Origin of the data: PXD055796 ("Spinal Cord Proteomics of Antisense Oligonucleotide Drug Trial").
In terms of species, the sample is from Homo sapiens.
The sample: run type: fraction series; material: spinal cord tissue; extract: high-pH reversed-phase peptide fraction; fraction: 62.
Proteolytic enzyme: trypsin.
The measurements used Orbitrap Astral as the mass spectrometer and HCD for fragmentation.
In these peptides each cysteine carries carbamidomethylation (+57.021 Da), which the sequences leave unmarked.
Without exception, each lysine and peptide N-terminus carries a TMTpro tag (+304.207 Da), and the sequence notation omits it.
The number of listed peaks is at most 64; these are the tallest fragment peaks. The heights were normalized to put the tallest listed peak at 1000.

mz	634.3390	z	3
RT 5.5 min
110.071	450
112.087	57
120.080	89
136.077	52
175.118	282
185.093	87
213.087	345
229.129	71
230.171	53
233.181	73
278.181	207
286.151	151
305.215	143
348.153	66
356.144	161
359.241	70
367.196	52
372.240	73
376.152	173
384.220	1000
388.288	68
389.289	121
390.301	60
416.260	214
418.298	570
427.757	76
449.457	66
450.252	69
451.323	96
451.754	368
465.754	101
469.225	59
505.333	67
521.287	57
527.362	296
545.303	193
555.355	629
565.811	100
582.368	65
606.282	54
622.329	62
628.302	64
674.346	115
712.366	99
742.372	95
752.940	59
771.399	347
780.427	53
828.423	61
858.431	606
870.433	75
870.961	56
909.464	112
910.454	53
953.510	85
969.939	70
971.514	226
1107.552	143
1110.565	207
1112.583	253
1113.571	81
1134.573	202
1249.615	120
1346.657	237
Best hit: LHPDYLSPEEIQR
Match confidence: high
Elemental formula: C79[13C]7H134N20[15N]2O26
Calculated monoisotopic mass: 1900.0015 Da
Error: -3.3 ppm
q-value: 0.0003
From protein: MICAL-like protein 2 (MICALL2, Q8IY33)
Position in protein: 730-742
Precursor neutral mass: 1899.995 Da
Fragment matches: [(110.071, "Imm-H"), (112.087, "Imm-R-NH3"), (136.077, "Imm-Y"), (175.118, "y1"), (185.093, "SP internal"), (213.087, "PD internal"), (278.181, "b2 2+"), (286.151, "y2-NH3"), (305.215, "cleaved tag"), (356.144, "PEE internal"), (376.152, "PDY internal"), (384.220, "b4 2+"), (390.301, "a1"), (416.260, "y3"), (418.298, "b1"), (465.754, "b5 2+"), (469.225, "PEEI internal"), (527.362, "a2"), (545.303, "y4"), (555.355, "b2"), (565.811, "b7 2+"), (674.346, "y5"), (771.399, "y6"), (858.431, "y7"), (953.510, "y8-H2O"), (971.514, "y8"), (1134.573, "y9"), (1249.615, "y10"), (1346.657, "y11")]